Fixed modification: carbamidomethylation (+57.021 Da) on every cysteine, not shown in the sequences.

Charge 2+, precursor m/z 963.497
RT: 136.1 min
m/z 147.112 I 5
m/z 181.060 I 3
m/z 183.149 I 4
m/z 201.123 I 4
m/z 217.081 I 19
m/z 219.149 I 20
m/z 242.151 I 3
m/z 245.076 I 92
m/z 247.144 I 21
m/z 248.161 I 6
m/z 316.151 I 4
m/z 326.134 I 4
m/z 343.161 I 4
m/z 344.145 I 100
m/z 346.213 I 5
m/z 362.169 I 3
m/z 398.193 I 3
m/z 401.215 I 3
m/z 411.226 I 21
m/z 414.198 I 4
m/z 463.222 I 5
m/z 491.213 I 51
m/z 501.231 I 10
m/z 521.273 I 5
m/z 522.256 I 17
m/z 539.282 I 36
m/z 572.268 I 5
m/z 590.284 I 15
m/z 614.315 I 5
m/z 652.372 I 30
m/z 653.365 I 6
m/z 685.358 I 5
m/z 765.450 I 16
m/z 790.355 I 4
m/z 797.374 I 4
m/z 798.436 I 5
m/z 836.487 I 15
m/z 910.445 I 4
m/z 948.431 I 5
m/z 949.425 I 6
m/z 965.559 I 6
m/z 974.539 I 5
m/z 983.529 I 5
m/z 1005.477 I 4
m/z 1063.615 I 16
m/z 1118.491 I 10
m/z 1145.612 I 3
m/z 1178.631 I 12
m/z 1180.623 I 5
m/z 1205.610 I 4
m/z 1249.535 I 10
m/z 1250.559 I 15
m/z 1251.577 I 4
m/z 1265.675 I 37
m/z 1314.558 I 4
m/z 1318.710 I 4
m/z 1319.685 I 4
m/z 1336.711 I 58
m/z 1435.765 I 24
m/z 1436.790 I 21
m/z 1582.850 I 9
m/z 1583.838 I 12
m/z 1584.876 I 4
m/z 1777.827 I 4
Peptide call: DEVFVASDVQALIQYTK, probability 99%
PTMs: none; Elemental formula: C87H136N20O29; Calculated monoisotopic mass: 1924.9782 Da; Explained intensity: 78%
Peak annotations:
m/z 147.112 I 5 (y1)
m/z 181.060 I 3 (?)
m/z 183.149 I 4 (?)
m/z 201.123 I 4 (?)
m/z 217.081 I 19 (a2)
m/z 219.149 I 20 (int(VF-28))
m/z 242.151 I 3 (int(IQ))
m/z 245.076 I 92 (b2)
m/z 247.144 I 21 (int(VF))
m/z 248.161 I 6 (y2)
m/z 316.151 I 4 (a3)
m/z 326.134 I 4 (b3-18)
m/z 343.161 I 4 (int(DVQ))
m/z 344.145 I 100 (b3)
m/z 346.213 I 5 (int(VFV))
m/z 362.169 I 3 (?)
m/z 398.193 I 3 (?)
m/z 401.215 I 3 (?)
m/z 411.226 I 21 (y3)
m/z 414.198 I 4 (int(DVQA))
m/z 463.222 I 5 (a4)
m/z 491.213 I 51 (b4)
m/z 501.231 I 10 (?)
m/z 521.273 I 5 (y4-18)
m/z 522.256 I 17 (y4-17)
m/z 539.282 I 36 (y4)
m/z 572.268 I 5 (b5-18)
m/z 590.284 I 15 (b5)
m/z 614.315 I 5 (?)
m/z 652.372 I 30 (y5)
m/z 653.365 I 6 (?)
m/z 685.358 I 5 (?)
m/z 765.450 I 16 (y6)
m/z 790.355 I 4 (?)
m/z 797.374 I 4 (?)
m/z 798.436 I 5 (?)
m/z 836.487 I 15 (y7)
m/z 910.445 I 4 (?)
m/z 948.431 I 5 (?)
m/z 949.425 I 6 (?)
m/z 965.559 I 6 (?)
m/z 974.539 I 5 (?)
m/z 983.529 I 5 (?)
m/z 1005.477 I 4 (?)
m/z 1063.615 I 16 (y9)
m/z 1118.491 I 10 (?)
m/z 1145.612 I 3 (?)
m/z 1178.631 I 12 (y10)
m/z 1180.623 I 5 (?)
m/z 1205.610 I 4 (?)
m/z 1249.535 I 10 (?)
m/z 1250.559 I 15 (?)
m/z 1251.577 I 4 (?)
m/z 1265.675 I 37 (y11)
m/z 1314.558 I 4 (?)
m/z 1318.710 I 4 (y12-18)
m/z 1319.685 I 4 (y12-17)
m/z 1336.711 I 58 (y12)
m/z 1435.765 I 24 (y13)
m/z 1436.790 I 21 (?)
m/z 1582.850 I 9 (y14)
m/z 1583.838 I 12 (?)
m/z 1584.876 I 4 (?)
m/z 1777.827 I 4 (?)

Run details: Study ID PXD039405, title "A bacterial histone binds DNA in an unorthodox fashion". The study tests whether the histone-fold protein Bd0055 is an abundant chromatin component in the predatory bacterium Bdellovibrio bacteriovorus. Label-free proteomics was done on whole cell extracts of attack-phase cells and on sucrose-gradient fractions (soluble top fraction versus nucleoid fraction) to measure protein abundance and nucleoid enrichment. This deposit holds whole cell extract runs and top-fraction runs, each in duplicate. The protein sample was treated with trypsin for digestion. Fragmentation was carried out by HCD.